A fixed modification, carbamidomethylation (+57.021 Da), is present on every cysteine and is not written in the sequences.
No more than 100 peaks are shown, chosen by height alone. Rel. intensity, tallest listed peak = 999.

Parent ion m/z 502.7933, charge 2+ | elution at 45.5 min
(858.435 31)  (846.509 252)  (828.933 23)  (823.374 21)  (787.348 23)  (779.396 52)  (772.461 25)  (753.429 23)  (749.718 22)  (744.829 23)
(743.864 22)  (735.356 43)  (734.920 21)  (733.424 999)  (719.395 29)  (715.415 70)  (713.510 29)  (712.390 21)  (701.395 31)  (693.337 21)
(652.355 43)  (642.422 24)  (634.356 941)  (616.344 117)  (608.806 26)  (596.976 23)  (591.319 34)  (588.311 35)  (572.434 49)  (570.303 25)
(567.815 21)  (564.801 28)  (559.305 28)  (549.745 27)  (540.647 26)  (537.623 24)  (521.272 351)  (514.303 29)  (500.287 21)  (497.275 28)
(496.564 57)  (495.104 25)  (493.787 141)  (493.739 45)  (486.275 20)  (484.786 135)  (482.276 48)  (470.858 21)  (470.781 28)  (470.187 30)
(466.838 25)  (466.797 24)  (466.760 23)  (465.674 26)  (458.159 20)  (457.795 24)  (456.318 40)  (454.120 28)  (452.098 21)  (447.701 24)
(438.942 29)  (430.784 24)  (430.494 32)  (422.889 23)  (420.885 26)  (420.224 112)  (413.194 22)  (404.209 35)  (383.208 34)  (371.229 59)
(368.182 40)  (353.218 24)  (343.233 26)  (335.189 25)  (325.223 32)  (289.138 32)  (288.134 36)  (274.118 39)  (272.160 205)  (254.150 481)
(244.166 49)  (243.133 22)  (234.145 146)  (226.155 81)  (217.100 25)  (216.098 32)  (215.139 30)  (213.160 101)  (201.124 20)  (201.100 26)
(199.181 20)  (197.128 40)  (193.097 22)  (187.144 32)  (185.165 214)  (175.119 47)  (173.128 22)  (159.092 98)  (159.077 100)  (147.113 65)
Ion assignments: 147.113 -> y1 +K, 234.145 -> y2 +S, 420.224 -> y3 +W, 521.272 -> y4 +T, 634.356 -> y5 +L, 733.424 -> y6 +V, 846.509 -> y7 +I, 159.077 -> b2 +GT, 272.160 -> b3 +I, 371.229 -> b4 +V, 616.344 -> y5-18, 715.415 -> y6-18, 254.150 -> b3-18, 353.218 -> b4-18, 753.429 -> b7-18, 244.166 -> a3, 343.233 -> a4, 493.787 -> precursor-18^2+, 185.165 -> int IV-28, 187.144 -> int TI-28, 197.128 -> int TI-18, 213.160 -> int IV, 215.139 -> int TI, 274.118 -> int WS, 288.134 -> int TW, 500.287 -> int VLTW, 159.092 -> imm W
Peptide matches:
- GTIVLTWSK 99%
Modified residues: none; Elemental formula: C47H77N11O13; Monoisotopic mass: 1003.5702 Da; Backbone bonds with an ion: 7 of 8; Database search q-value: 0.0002; Source protein: Immune mapped protein 2 N-terminal domain-containing protein (TGME49_227030, A0A125YJ56); Location: 28-36; Species: Toxoplasma gondii; Precursor neutral mass: 1003.572 Da

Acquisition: The sample was sourced from Toxoplasma gondii ME49. Sample conditions: extract: streptavidin enrichment of biotinylated proteins, in-gel tryptic digest. Digest: trypsin.